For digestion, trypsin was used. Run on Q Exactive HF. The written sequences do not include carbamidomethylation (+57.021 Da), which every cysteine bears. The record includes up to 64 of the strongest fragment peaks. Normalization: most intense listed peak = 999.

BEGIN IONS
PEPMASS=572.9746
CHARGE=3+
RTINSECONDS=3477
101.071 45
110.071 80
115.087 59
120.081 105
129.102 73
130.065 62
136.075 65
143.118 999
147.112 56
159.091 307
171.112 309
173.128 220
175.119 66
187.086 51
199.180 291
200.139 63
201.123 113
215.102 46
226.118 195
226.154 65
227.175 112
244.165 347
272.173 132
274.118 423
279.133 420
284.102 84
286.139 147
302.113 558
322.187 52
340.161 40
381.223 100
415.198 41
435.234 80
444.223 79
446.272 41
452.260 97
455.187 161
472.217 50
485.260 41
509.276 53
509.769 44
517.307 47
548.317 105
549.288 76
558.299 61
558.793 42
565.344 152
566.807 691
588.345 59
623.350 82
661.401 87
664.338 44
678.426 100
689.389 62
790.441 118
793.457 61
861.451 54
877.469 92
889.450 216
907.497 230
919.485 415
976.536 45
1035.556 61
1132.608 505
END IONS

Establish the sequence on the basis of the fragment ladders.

Precursor m/z 572.9746, charge 3+, neutral mass 1715.902 Da.

y ladder, starting at 19.018 for water plus a proton, read from the C-terminus:
y1 147.112: +128.094 = K
y2 244.165: +97.053 = P
y3 381.223: +137.058 = H
y4 452.260: +71.037 = A
y5 565.344: +113.084 = L/I
y6 678.426: +113.082 = L/I
y7 793.457: +115.031 = D
y8 907.497: +114.040 = N
y9 1035.556: +128.059 = Q
y10 1132.608: +97.052 = P
MH+ minus the last y ion: 584.30 = an unread stretch

For the b series, read from the N-terminus and start from a proton (1.007):
b2 171.112: +170.105 = perhaps A + V, or G + L/I (order unknown)
b3 286.139: +115.027 = D
b4 472.217: +186.078 = W

The complement of y 1132.608 lies 113.09 from b 472.217: L/I

These singly charged ions give only part of the sequence: [170.105 Da]DWLPQNDLLAHPK. Each L may be isoleucine.

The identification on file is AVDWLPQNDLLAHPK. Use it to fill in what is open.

- AV: calculated 170.106, observed 170.105
Total: 1715.900 Da calculated, 1715.902 Da from the precursor.

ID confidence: 99%
Annotation: 101.071 -> Q immonium | 110.071 -> H immonium | 129.102 -> y1-H2O | 143.118 -> a2 | 147.112 -> y1 | 159.091 -> W immonium | 171.112 -> b2 | 199.180 -> internal LL-CO | 215.102 -> internal VD | 226.118 -> internal PQ | 226.154 -> y2-H2O | 227.175 -> internal LL | 244.165 -> y2 | 274.118 -> internal DW-CO | 286.139 -> b3 | 302.113 -> internal DW | 322.187 -> internal LAH | 340.161 -> internal PQN | 381.223 -> y3 | 415.198 -> internal DWL | 435.234 -> y4-NH3 | 444.223 -> a4 | 452.260 -> y4 | 455.187 -> internal PQND | 472.217 -> b4 | 509.276 -> y9-H2O 2+ | 509.769 -> y9-NH3 2+ | 548.317 -> y5-NH3 | 558.299 -> y10-NH3 2+ | 565.344 -> y5 | 566.807 -> y10 2+ | 623.350 -> y11 2+ | 661.401 -> y6-NH3 | 664.338 -> b6-H2O | 678.426 -> y6 | 793.457 -> y7 | 907.497 -> y8 | 1035.556 -> y9 | 1132.608 -> y10